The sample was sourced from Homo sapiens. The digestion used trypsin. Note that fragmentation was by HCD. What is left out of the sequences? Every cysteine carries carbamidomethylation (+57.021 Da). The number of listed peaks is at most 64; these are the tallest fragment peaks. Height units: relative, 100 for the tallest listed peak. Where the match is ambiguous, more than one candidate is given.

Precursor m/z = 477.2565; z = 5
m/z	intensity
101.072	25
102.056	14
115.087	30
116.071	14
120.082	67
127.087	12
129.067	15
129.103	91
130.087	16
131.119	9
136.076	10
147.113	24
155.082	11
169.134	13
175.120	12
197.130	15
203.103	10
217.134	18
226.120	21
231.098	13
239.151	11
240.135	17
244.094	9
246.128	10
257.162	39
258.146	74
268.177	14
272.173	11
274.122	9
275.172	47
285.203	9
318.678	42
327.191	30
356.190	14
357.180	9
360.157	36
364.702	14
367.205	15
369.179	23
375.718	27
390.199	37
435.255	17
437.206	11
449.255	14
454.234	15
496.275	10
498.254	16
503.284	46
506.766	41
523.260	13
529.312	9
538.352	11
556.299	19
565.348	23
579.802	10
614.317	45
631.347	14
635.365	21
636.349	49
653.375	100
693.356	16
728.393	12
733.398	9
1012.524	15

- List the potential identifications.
  #1 KRPVGDPFDVKTEQGPQIDQK: 99%

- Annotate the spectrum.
  101.072: imm(Q); 102.056: imm(E); 120.082: imm(F); 127.087: GP-28 internal; 129.103: y1-18; 130.087: y1-17; 147.113: y1; 155.082: GP internal; 169.134: PV-28 internal; 197.130: PV internal; 203.103: TE-28 internal; 226.120: PQ internal; 231.098: TE internal; 244.094: DQ internal; 257.162: y2-18; 258.146: y2-17; 268.177: b2-17; 275.172: y2; 285.203: b2; 318.678: b6-17(2+); 327.191: b6(2+); 356.190: y6-17(2+); 357.180: QID internal; 360.157: DPF internal; 364.702: y6(2+); 367.205: b7-17(2+); 369.179: PVGD internal; 375.718: b7(2+); 390.199: y3; 449.255: b8(2+); 454.234: PQID internal; 498.254: b9-17(2+); 503.284: y4; 506.766: b9(2+); 538.352: b5; 556.299: b10(2+); 614.317: y5-17; 631.347: y5; 635.365: b6-18; 636.349: b6-17; 653.375: b6; 728.393: y6; 733.398: b7-17; 1012.524: b9

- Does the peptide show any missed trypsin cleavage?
  The count is 2, after K1 and K11.

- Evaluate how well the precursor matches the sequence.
  Taking 477.2541 as the calculated m/z, the error equals +5.1 ppm.

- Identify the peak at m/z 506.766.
  At m/z 506.766: b9(2+), corresponding to the first 9 residues (KRPVGDPFD), charge 2+.